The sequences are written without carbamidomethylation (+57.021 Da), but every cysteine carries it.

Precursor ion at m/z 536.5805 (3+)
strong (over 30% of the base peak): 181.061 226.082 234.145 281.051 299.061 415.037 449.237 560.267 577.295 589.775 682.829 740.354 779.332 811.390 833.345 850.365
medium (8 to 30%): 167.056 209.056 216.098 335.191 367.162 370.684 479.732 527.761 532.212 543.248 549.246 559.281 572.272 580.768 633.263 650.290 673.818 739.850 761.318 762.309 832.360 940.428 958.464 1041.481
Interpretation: ENSVHTEAYQNTSK, very strong
Mods: none; Chemical formula: C66H102N20O27; Calculated mass: 1606.7223 Da; Intensity explained: 65%; Bonds covered: 11 of 13; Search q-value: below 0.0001; Measured neutral mass: 1606.720 Da
Fragment assignments: 577.30: y5, 560.27: y5-NH3, 850.37: b8-H2O, 740.35: y6, 779.33: b7-H2O, 449.24: y4, 589.78: y10++, 226.08: b2-H2O, 682.83: y12++, 811.39: y7, 234.15: y2, 580.77: y10-H2O++, 335.19: y3, 1041.48: y9, 559.28: y5-H2O, 673.82: y12-H2O++, 940.43: y8, 650.29: b6-H2O, 370.68: y6++, 739.85: y13++, 549.25: b5-H2O, 216.10: a2

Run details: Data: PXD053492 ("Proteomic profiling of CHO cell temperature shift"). The sample material stems from Cricetulus griseus. Cleaved with trypsin. Mass spectrometer: Orbitrap Eclipse. Fragmentation method: HCD.